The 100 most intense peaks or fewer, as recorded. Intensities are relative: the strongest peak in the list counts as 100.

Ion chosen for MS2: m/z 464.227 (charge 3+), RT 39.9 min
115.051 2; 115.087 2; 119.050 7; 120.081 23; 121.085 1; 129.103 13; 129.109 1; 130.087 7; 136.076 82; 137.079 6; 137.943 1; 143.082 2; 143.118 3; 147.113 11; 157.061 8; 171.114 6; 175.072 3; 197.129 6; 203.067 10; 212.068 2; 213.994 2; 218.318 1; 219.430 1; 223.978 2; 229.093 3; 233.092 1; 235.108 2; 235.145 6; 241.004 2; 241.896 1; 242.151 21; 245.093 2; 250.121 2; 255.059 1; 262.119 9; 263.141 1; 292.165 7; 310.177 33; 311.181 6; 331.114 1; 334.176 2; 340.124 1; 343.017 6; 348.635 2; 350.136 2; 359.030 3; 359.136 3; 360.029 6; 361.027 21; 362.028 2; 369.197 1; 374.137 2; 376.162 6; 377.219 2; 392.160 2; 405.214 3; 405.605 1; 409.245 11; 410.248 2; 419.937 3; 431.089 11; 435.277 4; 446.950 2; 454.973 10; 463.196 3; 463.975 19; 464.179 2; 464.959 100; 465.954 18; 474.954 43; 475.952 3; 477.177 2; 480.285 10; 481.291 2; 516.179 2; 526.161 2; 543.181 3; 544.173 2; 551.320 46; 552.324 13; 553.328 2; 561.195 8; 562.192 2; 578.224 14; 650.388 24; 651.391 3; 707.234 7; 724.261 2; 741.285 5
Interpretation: SDFNNYVAAVYK
Match probability: 99%
Alternatives: none found
Modifications: none | Chemical formula: C64H91N15O20 | Calculated mass: 1389.6565 Da | Share of listed intensity explained: 55% | Bond coverage: 9 of 11 | Precursor neutral mass: 1389.659 Da | Residues whose order the peaks leave open: S1-D2
Explained peaks:
int. AA-28	115.087
Imm-F	120.081
Imm-F iso1	121.085
y1-18	129.103
y1-17	130.087
Imm-Y	136.076
Imm-Y iso1	137.079
int. AA	143.082
int. VA-28	143.118
y1	147.113
int. VA	171.114
a2	175.072
b2	203.067
int. NN	229.093
int. YV-28	235.145
int. VAA	242.151
int. FN	262.119
int. YV	263.141
y2-18	292.165
y2	310.177
y2 iso1	311.181
int. YVA	334.176
b3	350.136
int. FNN	376.162
int. NNY	392.160
int. YVAA	405.214
y3	409.245
y3 iso1	410.248
y4	480.285
y4 iso1	481.291
y5	551.320
y5 iso1	552.324
y5 iso2	553.328
b5-17	561.195
b5	578.224
y6	650.388
y6 iso1	651.391
b6-17	724.261
b6	741.285

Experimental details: Sample from Homo sapiens. For digestion, trypsin was used. Dissociation method: HCD.